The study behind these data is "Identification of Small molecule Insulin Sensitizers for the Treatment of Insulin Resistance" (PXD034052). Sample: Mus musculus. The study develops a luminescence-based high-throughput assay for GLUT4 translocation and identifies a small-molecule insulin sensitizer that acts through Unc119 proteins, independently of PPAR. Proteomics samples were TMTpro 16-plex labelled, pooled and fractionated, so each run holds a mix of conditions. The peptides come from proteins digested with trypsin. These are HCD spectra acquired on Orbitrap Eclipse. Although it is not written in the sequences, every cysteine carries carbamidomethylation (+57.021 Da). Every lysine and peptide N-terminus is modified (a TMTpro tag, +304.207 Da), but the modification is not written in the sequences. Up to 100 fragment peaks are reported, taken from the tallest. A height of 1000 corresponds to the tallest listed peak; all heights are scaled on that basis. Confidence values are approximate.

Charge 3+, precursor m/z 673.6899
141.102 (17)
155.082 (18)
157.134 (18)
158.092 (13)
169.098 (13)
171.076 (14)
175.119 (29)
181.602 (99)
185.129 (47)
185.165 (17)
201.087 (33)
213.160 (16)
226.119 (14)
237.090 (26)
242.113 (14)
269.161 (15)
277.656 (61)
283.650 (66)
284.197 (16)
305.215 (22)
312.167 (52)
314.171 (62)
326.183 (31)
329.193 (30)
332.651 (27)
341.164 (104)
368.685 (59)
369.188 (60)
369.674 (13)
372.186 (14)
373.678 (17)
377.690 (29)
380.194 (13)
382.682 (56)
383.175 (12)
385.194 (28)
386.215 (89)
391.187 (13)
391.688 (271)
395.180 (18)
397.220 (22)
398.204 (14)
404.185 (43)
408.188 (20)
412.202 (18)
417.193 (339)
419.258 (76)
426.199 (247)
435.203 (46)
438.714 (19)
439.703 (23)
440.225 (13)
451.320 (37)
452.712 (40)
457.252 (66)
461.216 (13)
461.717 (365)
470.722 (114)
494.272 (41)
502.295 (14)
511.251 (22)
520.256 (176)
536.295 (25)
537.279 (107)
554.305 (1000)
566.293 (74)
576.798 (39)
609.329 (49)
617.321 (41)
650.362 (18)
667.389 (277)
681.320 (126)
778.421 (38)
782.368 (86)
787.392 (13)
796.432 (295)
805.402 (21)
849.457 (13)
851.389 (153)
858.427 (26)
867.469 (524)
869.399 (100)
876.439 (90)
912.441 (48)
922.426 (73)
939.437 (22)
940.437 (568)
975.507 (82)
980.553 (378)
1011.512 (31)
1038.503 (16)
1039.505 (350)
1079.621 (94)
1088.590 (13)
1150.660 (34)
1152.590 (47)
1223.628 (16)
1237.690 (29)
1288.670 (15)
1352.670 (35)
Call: NM(ox)DTSAVLAEIPAGPGR (prob. 0.99)
Precursor mass error: +2.5 ppm | Explained intensity: 67% | Cleavages seen: 15 of 16 | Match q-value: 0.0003 | Species: Mus musculus | Precursor neutral mass: 2018.048 Da | Residues whose order the peaks leave open: P15-G16
Ions assigned: 175.119 (y1), 329.193 (y3), 386.215 (y4), 457.252 (y5), 554.305 (y6), 277.656 (y6 2+), 667.389 (y7), 796.432 (y8), 867.469 (y9), 980.553 (y10), 1079.621 (y11), 1150.660 (y12), 1237.690 (y13), 419.258 (b1), 566.293 (b2), 681.320 (b3), 782.368 (b4), 869.399 (b5), 940.437 (b6), 1039.505 (b7), 1152.590 (b8), 1223.628 (b9), 1352.670 (b10), 158.092 (y1-NH3), 312.167 (y3-NH3), 369.188 (y4-NH3), 440.225 (y5-NH3), 537.279 (y6-NH3), 650.362 (y7-NH3), 778.421 (y8-H2O), 849.457 (y9-H2O), 502.295 (b2-CH4SO), 617.321 (b3-CH4SO), 805.402 (b5-CH4SO), 851.389 (b5-H2O), 876.439 (b6-CH4SO), 922.426 (b6-H2O), 975.507 (b7-CH4SO), 1088.590 (b8-CH4SO), 1288.670 (b10-CH4SO), 912.441 (a6), 1011.512 (a7), 141.102 (internal PA-CO), 155.082 (internal GP), 157.134 (internal LA-CO), 169.098 (internal PA), 185.129 (internal LA), 185.165 (internal VL-CO), 201.087 (internal AE), 213.160 (internal VL), 226.119 (internal PAG), 284.197 (internal AVL), 314.171 (internal LAE), 380.194 (internal PAGPG), 305.215 (cleaved tag)